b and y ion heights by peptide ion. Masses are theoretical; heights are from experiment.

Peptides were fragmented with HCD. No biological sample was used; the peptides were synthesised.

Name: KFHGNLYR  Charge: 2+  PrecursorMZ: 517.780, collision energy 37
175.119, 1.00 y1 | 451.266, 0.61 y3 | 338.182, 0.17 y2 | 860.441, 0.09 b7

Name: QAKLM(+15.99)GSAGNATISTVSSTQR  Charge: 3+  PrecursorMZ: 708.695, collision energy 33
865.437, 1.00 y8 | 578.289, 0.53 y5 | 778.405, 0.33 y7 | 677.358, 0.31 y6
978.521, 0.29 y9 | 1079.569, 0.18 y10 | 491.257, 0.16 y4 | 523.258, 0.10 b11^2
175.119, 0.09 y1 | 487.740, 0.08 b10^2 | 573.782, 0.05 b12^2 | 404.225, 0.05 y3
860.429, 0.04 b9 | 1045.510, 0.04 b11 | 803.408, 0.03 b8 | 974.472, 0.03 b10
1146.557, 0.03 b12 | 588.317, 0.03 b5 | 200.103, 0.02 b2 | 1150.606, 0.02 y11
441.282, 0.02 b4 | 303.178, 0.02 y2 | 433.222, 0.01 y8^2 | 732.371, 0.01 b7

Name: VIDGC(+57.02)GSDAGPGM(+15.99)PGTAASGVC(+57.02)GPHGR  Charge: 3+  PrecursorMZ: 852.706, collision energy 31
1323.622, 1.00 y14 | 662.315, 0.79 y14^2 | 926.426, 0.68 y9 | 997.463, 0.56 y10
683.304, 0.49 y6 | 1068.500, 0.41 y11 | 213.160, 0.41 b2 | 841.380, 0.39 y18^2
839.394, 0.36 y8 | 523.274, 0.34 y5 | 232.140, 0.28 y2 | 812.870, 0.27 y17^2
1086.452, 0.19 b12 | 1086.454, 0.19 y23^2 | 328.187, 0.17 b3 | 1169.548, 0.17 y12
466.252, 0.16 y4 | 782.373, 0.16 y7 | 932.378, 0.15 b10 | 1006.439, 0.14 y22^2
876.899, 0.14 y19^2 | 1233.487, 0.11 b13 | 175.119, 0.11 y1 | 342.156, 0.11 y6^2
934.412, 0.10 y20^2 | 1226.569, 0.10 y13 | 875.356, 0.10 b9 | 545.239, 0.10 b5
463.717, 0.09 y9^2 | 385.208, 0.09 b4 | 499.235, 0.08 y10^2 | 1172.479, 0.07 y25^2
420.201, 0.07 y8^2 | 585.278, 0.05 y12^2 | 534.754, 0.05 y11^2 | 735.832, 0.05 y15^2
369.199, 0.04 y3 | 262.140, 0.03 y5^2

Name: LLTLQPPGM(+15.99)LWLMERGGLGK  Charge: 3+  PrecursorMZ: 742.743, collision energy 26
829.431, 1.00 y15^2 | 227.175, 0.12 b2 | 1000.526, 0.11 y18^2 | 328.223, 0.10 b3
893.461, 0.08 y16^2 | 569.366, 0.06 b5 | 780.905, 0.06 y14^2 | 950.003, 0.04 y17^2
147.113, 0.03 y1 | 441.307, 0.02 b4 | 732.379, 0.01 y13^2 | 204.134, 0.01 y2

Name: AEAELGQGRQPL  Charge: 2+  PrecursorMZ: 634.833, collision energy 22
229.155, 1.00 y2 | 755.416, 0.88 y7 | 1040.512, 0.76 b10 | 570.336, 0.41 y5
514.251, 0.35 b5 | 401.167, 0.34 b4 | 534.793, 0.34 y10^2 | 868.500, 0.33 y8
201.087, 0.26 b2 | 520.760, 0.24 b10^2 | 698.394, 0.18 y6 | 912.453, 0.17 b9
272.124, 0.16 b3 | 699.331, 0.13 b7 | 569.286, 0.12 b11^2 | 1068.580, 0.11 y10
997.543, 0.10 y9 | 357.213, 0.09 y3 | 513.314, 0.07 y4 | 499.275, 0.06 y9^2
434.754, 0.04 y8^2 | 599.315, 0.03 y11^2 | 132.102, 0.02 y1 | 456.730, 0.01 b9^2
378.212, 0.01 y7^2 | 349.701, 0.01 y6^2

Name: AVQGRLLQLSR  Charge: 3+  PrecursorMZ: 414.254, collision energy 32
535.825, 1.00 y9^2 | 471.796, 0.31 y8^2 | 175.119, 0.09 y1 | 171.113, 0.09 b2
503.294, 0.09 y4 | 375.235, 0.06 y3 | 585.359, 0.06 y10^2 | 616.378, 0.04 y5
262.151, 0.04 y2 | 729.462, 0.03 y6 | 443.285, 0.01 y7^2 | 512.294, 0.01 b5
625.378, 0.01 b6 | 299.171, 0.01 b3 | 738.462, 0.01 b7 | 866.521, 0.01 b8
256.651, 0.01 b5^2 | 308.692, 0.01 y5^2 | 365.235, 0.01 y6^2 | 188.121, 0.01 y3^2
313.193, 0.01 b6^2 | 252.150, 0.01 y4^2

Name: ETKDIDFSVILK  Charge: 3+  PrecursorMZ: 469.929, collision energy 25
559.381, 1.00 y5 | 472.349, 0.56 y4 | 706.450, 0.51 y6 | 373.281, 0.48 y3
260.197, 0.28 y2 | 353.729, 0.20 y6^2 | 702.330, 0.18 b6 | 147.113, 0.18 y1
821.477, 0.11 y7 | 280.194, 0.07 y5^2 | 236.678, 0.06 y4^2 | 589.345, 0.06 y10^2
639.869, 0.05 y11^2 | 587.304, 0.03 b5 | 474.219, 0.02 b4 | 849.399, 0.02 b7
411.242, 0.02 y7^2 | 936.431, 0.02 b8 | 351.669, 0.01 b6^2 | 1035.499, 0.01 b9
1049.588, 0.01 y9 | 425.203, 0.01 b7^2 | 187.144, 0.01 y3^2 | 468.719, 0.01 b8^2
231.098, 0.01 b2 | 934.561, 0.01 y8 | 359.193, 0.01 b3 | 1148.583, 0.01 b10

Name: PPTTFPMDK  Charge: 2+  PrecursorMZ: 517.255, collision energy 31
468.728, 1.00 y8^2 | 936.450, 0.79 y8 | 490.233, 0.51 y4 | 839.397, 0.39 y7
147.113, 0.38 y1 | 887.397, 0.31 b8 | 544.277, 0.27 b5 | 738.349, 0.26 y6
262.140, 0.25 y2 | 772.370, 0.14 b7 | 637.301, 0.13 y5 | 195.113, 0.06 b2
296.160, 0.05 b3 | 397.208, 0.04 b4 | 393.180, 0.04 y3 | 641.329, 0.02 b6

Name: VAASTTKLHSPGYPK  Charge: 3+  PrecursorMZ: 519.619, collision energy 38
244.166, 1.00 y2 | 171.113, 0.47 b2 | 561.303, 0.46 y5 | 648.335, 0.23 y6
785.394, 0.19 y7 | 147.113, 0.19 y1 | 898.478, 0.18 y8 | 658.354, 0.10 y12^2
693.872, 0.08 y13^2 | 407.229, 0.08 y3 | 729.391, 0.08 y14^2 | 1026.573, 0.07 y9
1127.621, 0.06 y10 | 564.314, 0.05 y10^2 | 464.250, 0.05 y4 | 614.838, 0.04 y11^2
513.790, 0.04 y9^2 | 242.150, 0.04 b3 | 659.372, 0.02 b7 | 393.201, 0.02 y7^2
547.304, 0.01 b11^2 | 281.155, 0.01 y5^2